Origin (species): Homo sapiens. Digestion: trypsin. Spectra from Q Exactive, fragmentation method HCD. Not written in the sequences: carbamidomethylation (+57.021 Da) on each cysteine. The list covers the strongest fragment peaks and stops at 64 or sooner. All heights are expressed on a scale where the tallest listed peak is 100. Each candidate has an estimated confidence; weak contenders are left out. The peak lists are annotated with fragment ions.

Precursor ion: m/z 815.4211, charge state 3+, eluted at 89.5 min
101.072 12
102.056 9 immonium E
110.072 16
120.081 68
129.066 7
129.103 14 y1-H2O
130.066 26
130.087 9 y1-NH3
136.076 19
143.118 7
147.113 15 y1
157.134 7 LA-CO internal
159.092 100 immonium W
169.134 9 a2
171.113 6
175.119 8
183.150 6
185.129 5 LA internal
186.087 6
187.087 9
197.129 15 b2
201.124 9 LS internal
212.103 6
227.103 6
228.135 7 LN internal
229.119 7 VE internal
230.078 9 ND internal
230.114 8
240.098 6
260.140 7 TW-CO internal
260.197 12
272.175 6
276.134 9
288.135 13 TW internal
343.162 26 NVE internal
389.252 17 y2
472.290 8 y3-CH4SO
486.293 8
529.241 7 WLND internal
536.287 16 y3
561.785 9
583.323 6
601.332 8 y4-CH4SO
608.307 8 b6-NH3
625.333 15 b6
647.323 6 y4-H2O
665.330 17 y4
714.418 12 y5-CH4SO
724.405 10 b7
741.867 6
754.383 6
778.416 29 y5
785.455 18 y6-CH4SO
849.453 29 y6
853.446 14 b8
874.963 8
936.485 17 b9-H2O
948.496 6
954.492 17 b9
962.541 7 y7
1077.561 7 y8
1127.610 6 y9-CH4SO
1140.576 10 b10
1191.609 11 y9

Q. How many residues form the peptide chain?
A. 20 residues.

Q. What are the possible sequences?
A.
#1 VPLSNNVETWLNDLALEM[+15.9949]K[+114.0429]K	high, 99%

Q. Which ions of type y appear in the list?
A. y1, y2, y3, y4, y5, y6, y7, y8 and y9.

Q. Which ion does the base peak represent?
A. Ion: immonium W. m/z: 159.092. Corresponds to the immonium ion of tryptophan.

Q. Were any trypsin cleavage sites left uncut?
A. Zero.

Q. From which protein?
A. Cytoplasmic dynein 2 heavy chain 1 (DYNC2H1, Q8NCM8), residues 1490 to 1509.